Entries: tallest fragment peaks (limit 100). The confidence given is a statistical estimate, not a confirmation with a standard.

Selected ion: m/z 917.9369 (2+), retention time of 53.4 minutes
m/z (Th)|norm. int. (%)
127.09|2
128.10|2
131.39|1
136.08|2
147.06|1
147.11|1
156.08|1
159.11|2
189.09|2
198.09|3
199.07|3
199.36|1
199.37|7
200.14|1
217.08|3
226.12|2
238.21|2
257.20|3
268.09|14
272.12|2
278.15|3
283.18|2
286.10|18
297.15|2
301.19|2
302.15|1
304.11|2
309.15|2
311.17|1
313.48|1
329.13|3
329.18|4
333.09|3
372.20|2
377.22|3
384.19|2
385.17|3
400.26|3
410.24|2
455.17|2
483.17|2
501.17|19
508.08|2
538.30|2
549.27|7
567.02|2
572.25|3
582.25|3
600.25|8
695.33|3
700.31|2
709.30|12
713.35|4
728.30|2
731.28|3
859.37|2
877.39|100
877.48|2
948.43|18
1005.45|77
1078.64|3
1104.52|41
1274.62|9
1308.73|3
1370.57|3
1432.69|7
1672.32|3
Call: DTSVGTGLVGAPAC[Carbamidomethyl]GDVMK
Confidence in the match: almost certain, 99%
Modifications: carbamidomethylation on C14
Elemental formula: C75H127N21O28S2
Monoisotopic mass: 1833.8601 Da
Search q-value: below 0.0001
Organism: Schistosoma mansoni
Observed mass: 1833.859 Da
Residues whose order the peaks leave open: D1-T2, G5-T6, G7-L8, P12-A13, G15-D16
Fragment matches: 147.11 y1 +K; 278.15 y2 +M; 377.22 y3 +V; 549.27 y5 +GD; 709.30 y6 +C[Carbamidomethyl]; 877.39 y8 +PA; 948.43 y9 +A; 1005.45 y10 +G; 1104.52 y11 +V; 1274.62 y13 +GL; 1432.69 y15 +GT; 217.08 b2 +DT; 304.11 b3 +S; 859.37 y8-H2O; 199.07 b2-H2O; 286.10 b3-H2O; 385.17 b4-H2O; 713.35 b8-H2O; 189.09 a2; 226.12 internal GAP; 272.12 internal GDV; 297.15 internal GAPA; 329.13 internal PAC[Carbamidomethyl]; 329.18 internal GTGL; 333.09 internal C[Carbamidomethyl]GD; 501.17 internal PAC[Carbamidomethyl]GD

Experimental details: Species of origin: Schistosoma mansoni. The sample: material: esophageal fragment of adult worm; time: adult, 45 days after mouse infection. The sample was digested using trypsin. Acquisition instrument: Q Exactive HF.